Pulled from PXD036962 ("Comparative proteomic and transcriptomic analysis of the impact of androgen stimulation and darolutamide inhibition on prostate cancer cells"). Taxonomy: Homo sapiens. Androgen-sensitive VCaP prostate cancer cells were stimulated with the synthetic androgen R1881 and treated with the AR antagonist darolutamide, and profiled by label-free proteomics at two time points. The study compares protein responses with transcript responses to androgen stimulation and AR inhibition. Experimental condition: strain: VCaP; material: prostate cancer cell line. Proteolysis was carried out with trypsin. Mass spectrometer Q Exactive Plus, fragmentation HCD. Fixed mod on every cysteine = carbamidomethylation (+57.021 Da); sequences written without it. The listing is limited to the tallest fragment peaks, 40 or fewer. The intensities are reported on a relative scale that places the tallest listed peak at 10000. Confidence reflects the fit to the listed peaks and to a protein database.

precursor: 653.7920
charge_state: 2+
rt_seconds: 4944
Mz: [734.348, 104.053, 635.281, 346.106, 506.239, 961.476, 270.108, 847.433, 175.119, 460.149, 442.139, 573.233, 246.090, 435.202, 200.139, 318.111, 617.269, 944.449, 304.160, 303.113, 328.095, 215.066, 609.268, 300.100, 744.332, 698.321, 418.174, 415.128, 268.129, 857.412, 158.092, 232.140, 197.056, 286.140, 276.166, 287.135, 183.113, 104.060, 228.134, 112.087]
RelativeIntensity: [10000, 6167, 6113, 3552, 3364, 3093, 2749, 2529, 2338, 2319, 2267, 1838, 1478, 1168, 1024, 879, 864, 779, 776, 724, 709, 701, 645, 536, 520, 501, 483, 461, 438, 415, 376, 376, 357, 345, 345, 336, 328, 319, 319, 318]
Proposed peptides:
1. (fo)-EGMNIVEAMER, probability 90%
PTMs: formylation on the N-terminus
Residues whose order the peaks leave open: E1-G2
Ions assigned: 175.119 y1 +R, 304.160 y2 +E, 435.202 y3 +M, 506.239 y4 +A, 635.281 y5 +E, 734.348 y6 +V, 847.433 y7 +I, 961.476 y8 +N, 215.066 b2 +(fo)-EG, 346.106 b3 +M, 460.149 b4 +N, 573.233 b5 +I, 158.092 y1-17, 287.135 y2-17, 418.174 y3-17, 617.269 y5-18, 944.449 y8-17, 197.056 b2-18, 328.095 b3-18, 442.139 b4-18, 318.111 a3, 200.139 int. NI-28, 228.134 int. NI, 246.090 int. MN, 303.113 int. GMN, 104.053 imm. M, 112.087 imm. R-17